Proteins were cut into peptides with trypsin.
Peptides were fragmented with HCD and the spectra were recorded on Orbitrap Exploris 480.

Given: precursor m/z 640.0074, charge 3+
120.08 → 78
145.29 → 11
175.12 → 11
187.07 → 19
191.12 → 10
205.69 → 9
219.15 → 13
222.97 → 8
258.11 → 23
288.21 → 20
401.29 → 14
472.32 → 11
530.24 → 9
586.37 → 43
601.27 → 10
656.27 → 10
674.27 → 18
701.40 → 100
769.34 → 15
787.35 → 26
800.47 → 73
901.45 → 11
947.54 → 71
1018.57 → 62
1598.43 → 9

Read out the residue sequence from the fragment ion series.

Neutral mass 1917.000 Da (precursor m/z 640.0074, 3+).

y series | from C-terminus | start H2O + H+ (19.018):
y1 175.12: +156.10 = R
y2 288.21: +113.09 = L/I
y3 401.29: +113.08 = L/I
y4 472.32: +71.03 = A
y5 586.37: +114.05 = N
y6 701.40: +115.03 = D
y7 800.47: +99.07 = V
y8 947.54: +147.07 = F
y9 1018.57: +71.03 = A
Last y -> MH+ (whole peptide): 899.44 = unidentified residues

Take a proton (1.007) as the start and read the b series from the N-terminus:
b? 187.07: +186.06 = maybe W, or A + D, or E + G; order not shown
b? 258.11: +71.04 = A
b? 674.27: +416.16 = unidentified residues
b? 787.35: +113.08 = L/I

Across the two ladders, b 787.35 to the complement of y 1018.57: 113.09 = L/I

These steps get as far as <186.06>A<416.16>LLAFVDNALLR, leaving the gaps open. Read L as L or I.

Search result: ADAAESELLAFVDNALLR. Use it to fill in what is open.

- AD: calculated 186.064, observed 186.06
- AESE: calculated 416.154, observed 416.16
Total: 1916.984 Da calculated, 1917.000 Da from the precursor.

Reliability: confident, 99%
Fragment matches:
175.12 → y(1)+
288.21 → y(2)+
401.29 → y(3)+
472.32 → y(4)+
586.37 → y(5)+
701.40 → y(6)+
800.47 → y(7)+
947.54 → y(8)+
1018.57 → y(9)+
187.07 → b(2)+
258.11 → b(3)+
674.27 → b(7)+
787.35 → b(8)+
656.27 → b(7)-H2O+
769.34 → b(8)-H2O+
120.08 → imm(F)